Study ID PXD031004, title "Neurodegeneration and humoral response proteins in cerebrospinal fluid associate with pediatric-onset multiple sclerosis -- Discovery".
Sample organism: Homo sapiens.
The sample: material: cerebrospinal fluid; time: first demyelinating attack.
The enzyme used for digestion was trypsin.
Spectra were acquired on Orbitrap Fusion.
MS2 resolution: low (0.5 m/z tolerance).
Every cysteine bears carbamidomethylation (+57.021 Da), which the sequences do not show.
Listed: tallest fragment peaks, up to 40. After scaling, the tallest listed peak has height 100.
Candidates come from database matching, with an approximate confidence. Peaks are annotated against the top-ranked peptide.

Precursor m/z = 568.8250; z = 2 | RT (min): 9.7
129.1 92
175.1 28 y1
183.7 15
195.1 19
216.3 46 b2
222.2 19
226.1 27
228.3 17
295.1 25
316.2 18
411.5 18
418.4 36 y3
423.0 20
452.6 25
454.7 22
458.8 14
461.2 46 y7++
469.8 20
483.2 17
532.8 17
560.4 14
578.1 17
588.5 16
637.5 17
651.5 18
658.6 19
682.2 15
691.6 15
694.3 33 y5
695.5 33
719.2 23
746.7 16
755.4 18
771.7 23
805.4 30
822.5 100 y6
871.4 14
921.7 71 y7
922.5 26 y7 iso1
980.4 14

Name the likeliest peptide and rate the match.
SKVQYLKDR - 0.98

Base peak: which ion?
The peak at m/z 822.5 is assigned to y6, which represents the last 6 residues (QYLKDR), charge 1+.

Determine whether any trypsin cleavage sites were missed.
2 found, after K2 and K7.